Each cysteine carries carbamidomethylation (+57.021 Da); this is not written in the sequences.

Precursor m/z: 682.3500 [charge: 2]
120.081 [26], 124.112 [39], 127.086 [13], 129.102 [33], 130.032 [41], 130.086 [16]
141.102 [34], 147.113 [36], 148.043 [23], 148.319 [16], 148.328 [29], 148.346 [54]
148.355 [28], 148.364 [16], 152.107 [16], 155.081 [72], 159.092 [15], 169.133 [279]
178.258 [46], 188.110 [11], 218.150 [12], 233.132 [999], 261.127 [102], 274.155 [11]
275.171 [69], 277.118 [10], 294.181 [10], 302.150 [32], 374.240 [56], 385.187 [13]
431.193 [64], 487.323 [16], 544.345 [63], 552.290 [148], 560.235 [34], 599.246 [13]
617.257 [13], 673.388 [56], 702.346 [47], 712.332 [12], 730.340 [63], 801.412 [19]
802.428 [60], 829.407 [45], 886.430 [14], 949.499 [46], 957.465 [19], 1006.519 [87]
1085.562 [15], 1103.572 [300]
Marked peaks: 147.113: y1+ +K, 218.150: y2+ +A, 275.171: y3+ +G, 374.240: y4+ +V, 487.323: y5+ +L, 544.345: y6+ +G, 673.388: y7+ +E, 802.428: y8+ +E, 949.499: y9+ +F, 1006.519: y10+ +G, 1103.572: y11+ +P, 552.290: y11++, 261.127: b2+ +M[Oxidation]I, 129.102: y1-H2O+, 130.086: y1-NH3+, 1085.562: y11-H2O+, 294.181: b3-CH4SO+, 233.132: a2+, 127.086: internal PG-CO, 155.081: internal PG, 277.118: internal FE, 302.150: internal PGF, 431.193: internal PGFE, 560.235: internal PGFEE, 617.257: internal PGFEEG, 120.081: immonium F
Peptide matches:
1) M[Oxidation]IPGFEEGLVGAK (prob. 99%)
Formula: C61H98N14O19S | Monoisotopic mass: 1362.6853 Da | Error: +0.1 ppm | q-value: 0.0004 | Neutral mass: 1362.685 Da | Residues whose order the peaks leave open: M1-I2

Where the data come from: Protease for the digest: trypsin. Setup: Orbitrap Fusion Lumos, HCD.